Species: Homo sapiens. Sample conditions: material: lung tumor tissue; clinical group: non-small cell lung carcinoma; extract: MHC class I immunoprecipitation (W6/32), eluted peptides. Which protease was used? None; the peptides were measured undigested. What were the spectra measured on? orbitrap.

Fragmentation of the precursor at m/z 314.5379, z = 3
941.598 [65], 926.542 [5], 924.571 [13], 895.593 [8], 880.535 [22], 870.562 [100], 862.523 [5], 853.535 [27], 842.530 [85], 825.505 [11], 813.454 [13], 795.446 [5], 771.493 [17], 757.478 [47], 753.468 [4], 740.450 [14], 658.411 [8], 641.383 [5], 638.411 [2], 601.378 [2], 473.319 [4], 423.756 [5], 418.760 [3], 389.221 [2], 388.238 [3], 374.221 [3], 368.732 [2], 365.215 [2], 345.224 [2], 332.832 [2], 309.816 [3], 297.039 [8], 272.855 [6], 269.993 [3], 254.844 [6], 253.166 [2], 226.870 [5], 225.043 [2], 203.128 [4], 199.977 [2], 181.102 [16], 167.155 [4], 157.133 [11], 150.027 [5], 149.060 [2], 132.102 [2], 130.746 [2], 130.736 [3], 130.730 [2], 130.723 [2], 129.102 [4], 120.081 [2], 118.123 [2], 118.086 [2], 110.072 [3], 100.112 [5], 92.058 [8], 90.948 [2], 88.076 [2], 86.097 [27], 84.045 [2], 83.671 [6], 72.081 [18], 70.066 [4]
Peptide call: ALRQKRAV
Probability: 99%
Modifications: none
Precursor mass error: -1.2 ppm
Bonds covered: 6 of 7
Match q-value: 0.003
Protein: Adhesion G protein-coupled receptor F5 (ADGRF5, Q8IZF2)
Protein positions: 46-53
Stretches of unproven order: R6-A7
Peak labels:
mz,ion
72.081,imm(V)
84.045,imm(Q-NH3)
86.097,imm(L/I)
118.086,y1
157.133,a2
253.166,y6+++
345.224,y3
368.732,b6-NH3++
473.319,y4
601.378,y5
740.450,y6-NH3
757.478,y6
853.535,y7-NH3
870.562,y7
941.598,prec